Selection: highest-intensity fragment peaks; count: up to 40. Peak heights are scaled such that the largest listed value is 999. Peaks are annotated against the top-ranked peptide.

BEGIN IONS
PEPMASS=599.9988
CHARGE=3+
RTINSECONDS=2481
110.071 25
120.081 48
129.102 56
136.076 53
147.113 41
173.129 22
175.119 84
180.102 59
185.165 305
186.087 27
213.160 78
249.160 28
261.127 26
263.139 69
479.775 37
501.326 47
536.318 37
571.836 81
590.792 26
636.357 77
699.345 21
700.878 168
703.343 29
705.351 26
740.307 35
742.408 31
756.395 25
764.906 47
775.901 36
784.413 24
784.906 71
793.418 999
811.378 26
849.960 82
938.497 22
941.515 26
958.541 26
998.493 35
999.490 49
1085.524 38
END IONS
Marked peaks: {"y1 +R": 175.119, "y4 +AVR": 501.326, "y9": 958.541, "y9(2+)": 479.775, "y10(2+) +I": 536.318, "y11(2+) +A": 571.836, "y12(2+) +E": 636.357, "y13(2+) +E": 700.878, "y14(2+) +Q": 764.906, "y15(2+) +G": 793.418, "y16(2+) +I": 849.960, "b2 +VI": 213.160, "y9-NH3": 941.515, "y14-NH3(2+)": 756.395, "y15-H2O(2+)": 784.413, "y15-NH3(2+)": 784.906, "a2": 185.165, "int GQ": 186.087}
Sequence: VIGQEEAITAVADAVRR
Estimated confidence: confident, 99%
Mods: none
Formula: C76H132N24O26
Monoisotopic mass: 1796.9745 Da
Error: +0.1 ppm
Backbone bonds with an ion: 10 of 16
Neutral mass: 1796.975 Da
Order not fixed by the main ion series: T9-D13, A14-R16

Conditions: Organism(s): Prevotella intermedia ATCC 25611 = DSM 20706. Experimental condition: strain: ATCC 25611; medium: brain-heart infusion and tryptic soy broth with hemin, vitamin K and cysteine; time: 24 h growth. The protease used was trypsin. The data come from Orbitrap Fusion Lumos.